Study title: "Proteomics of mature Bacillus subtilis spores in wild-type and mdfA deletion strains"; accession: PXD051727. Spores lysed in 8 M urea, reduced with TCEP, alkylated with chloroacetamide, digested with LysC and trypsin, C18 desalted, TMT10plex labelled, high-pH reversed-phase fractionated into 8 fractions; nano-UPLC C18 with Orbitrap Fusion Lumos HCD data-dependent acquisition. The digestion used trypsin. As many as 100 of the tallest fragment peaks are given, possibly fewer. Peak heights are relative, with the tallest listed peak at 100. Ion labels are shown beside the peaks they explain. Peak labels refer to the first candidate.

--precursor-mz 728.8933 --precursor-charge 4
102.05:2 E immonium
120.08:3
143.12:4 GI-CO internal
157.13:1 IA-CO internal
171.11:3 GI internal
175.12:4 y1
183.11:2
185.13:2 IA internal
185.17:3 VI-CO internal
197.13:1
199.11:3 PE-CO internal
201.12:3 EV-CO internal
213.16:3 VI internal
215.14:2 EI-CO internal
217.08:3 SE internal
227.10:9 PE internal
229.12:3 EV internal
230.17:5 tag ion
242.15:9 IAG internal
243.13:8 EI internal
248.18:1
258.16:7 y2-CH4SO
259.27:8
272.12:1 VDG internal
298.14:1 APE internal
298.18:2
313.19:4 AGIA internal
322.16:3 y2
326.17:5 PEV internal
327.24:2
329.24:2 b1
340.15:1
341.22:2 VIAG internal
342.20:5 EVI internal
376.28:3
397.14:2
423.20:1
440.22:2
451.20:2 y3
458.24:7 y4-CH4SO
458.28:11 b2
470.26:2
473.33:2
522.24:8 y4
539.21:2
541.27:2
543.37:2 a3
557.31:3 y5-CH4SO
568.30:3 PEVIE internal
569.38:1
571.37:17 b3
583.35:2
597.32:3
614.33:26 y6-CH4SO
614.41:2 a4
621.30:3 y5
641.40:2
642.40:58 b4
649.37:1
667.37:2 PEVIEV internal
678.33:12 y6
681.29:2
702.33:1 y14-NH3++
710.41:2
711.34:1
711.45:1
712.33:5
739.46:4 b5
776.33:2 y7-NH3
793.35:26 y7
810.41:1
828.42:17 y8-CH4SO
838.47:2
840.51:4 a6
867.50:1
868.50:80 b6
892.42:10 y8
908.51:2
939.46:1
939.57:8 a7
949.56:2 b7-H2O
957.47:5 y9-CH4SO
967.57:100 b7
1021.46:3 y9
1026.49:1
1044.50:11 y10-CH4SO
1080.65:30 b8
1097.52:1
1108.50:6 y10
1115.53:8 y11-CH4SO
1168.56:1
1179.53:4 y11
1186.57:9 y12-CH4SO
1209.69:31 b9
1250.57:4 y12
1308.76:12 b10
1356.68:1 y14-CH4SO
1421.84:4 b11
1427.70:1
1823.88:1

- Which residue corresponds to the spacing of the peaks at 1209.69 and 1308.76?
  A gap of 99.07 fits valine (V), residue mass 99.07.

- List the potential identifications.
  {"(tmt)-VEIAPEVIEVIAGIAASEVDGVAEM(ox)R": "high, 99%"}

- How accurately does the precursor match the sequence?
  Since the calculated m/z is 728.8927, the error works out to +0.9 ppm.